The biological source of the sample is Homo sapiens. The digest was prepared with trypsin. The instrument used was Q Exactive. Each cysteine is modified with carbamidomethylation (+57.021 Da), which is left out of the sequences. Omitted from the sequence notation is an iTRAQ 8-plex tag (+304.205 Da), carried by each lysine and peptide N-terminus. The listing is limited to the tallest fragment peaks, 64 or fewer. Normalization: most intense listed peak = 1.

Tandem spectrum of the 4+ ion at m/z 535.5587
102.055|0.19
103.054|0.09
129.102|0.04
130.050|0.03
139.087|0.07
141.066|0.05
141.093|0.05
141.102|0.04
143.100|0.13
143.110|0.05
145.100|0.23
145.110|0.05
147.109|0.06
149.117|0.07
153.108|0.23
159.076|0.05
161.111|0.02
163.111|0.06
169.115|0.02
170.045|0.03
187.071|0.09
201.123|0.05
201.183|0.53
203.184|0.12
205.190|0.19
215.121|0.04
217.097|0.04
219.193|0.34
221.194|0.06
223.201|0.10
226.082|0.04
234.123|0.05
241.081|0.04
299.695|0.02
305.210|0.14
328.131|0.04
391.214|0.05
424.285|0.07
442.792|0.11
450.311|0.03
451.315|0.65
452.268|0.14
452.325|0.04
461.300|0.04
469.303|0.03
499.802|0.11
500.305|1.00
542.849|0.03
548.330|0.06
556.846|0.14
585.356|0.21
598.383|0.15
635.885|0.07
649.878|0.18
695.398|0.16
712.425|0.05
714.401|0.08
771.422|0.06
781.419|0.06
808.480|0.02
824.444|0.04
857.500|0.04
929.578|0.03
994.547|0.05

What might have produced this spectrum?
{"FKDLGEENFK": "99%"}

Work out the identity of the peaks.
imm E: 102.055
internal-GE-CO: 159.076
internal-GE: 187.071
y2^2+: 299.695
cleaved tag: 305.210
a1: 424.285
b2^2+: 442.792
y1: 451.315
b3^2+: 500.305
b4-NH3^2+: 548.330
b4^2+: 556.846
b5^2+: 585.356
y2: 598.383
b6^2+: 649.878
y3-NH3: 695.398
y3: 712.425
b7^2+: 714.401
b8^2+: 771.422
y4-NH3: 824.444